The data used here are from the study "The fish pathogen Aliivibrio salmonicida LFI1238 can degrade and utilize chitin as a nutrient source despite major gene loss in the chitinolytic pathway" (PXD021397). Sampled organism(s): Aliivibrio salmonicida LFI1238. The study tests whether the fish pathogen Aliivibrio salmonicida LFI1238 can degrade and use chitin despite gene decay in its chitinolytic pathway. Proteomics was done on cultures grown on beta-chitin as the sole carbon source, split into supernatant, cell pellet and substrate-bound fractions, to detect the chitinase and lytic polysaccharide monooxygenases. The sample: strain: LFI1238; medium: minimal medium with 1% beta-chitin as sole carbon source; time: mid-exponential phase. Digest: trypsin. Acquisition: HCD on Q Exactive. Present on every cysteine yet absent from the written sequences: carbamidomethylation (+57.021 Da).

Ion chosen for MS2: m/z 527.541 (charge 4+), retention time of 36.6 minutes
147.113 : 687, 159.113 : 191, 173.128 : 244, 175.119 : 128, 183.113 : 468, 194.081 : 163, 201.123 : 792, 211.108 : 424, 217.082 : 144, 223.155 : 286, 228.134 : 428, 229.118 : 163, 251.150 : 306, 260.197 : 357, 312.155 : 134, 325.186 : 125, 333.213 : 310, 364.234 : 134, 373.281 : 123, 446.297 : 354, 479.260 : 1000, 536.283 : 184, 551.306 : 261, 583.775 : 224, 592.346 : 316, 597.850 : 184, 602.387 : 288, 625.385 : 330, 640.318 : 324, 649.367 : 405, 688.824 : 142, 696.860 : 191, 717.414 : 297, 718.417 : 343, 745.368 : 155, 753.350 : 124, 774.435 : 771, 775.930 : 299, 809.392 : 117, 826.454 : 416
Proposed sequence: VQEVTDADHVERELLLIK (90%)
Monoisotopic mass: 2106.1321 Da | Bonds covered: 8 of 17 | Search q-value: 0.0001 | Source protein: Acetolactate synthase small subunit (ilvH, B6EM26) | Precursor neutral mass: 2106.135 Da
Interpreted peaks:
m/z 147.113: y1
m/z 211.108: b2-NH3
m/z 228.134: b2
m/z 260.197: y2
m/z 373.281: y3
m/z 551.306: y14+++
m/z 625.385: y10++
m/z 718.417: y12++
m/z 775.930: y13++
m/z 826.454: y14++